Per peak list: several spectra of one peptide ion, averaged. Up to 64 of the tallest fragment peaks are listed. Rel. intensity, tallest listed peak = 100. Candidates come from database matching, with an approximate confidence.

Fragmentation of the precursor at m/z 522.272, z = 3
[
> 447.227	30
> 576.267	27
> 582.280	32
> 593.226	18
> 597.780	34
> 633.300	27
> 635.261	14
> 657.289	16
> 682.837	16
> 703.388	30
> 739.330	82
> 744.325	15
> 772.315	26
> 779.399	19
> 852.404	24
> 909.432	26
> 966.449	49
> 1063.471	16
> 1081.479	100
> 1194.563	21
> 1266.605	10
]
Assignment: TVVAIDGGLYEHYK
Posterior probability: 0.99
Mods: none
Molecular formula: C72H109N17O22
Calculated mass: 1563.7933 Da
Explained intensity: 74%
Bonds covered: 10 of 13
Order not shown by the fragments: T1-V2, H12-K14
Explained peaks: y9 (1081.48), y5 (739.33), y8 (966.45), y10^2 (597.78), y3 (447.23), y4 (576.27), y11^2 (633.30), y7 (909.43), y6 (852.40), y10 (1194.56), internal-YEHY (593.23), y9-H2O (1063.47), y12^2 (682.84)

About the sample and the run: The analysed material came from Zea mays. Fragmentation | CID.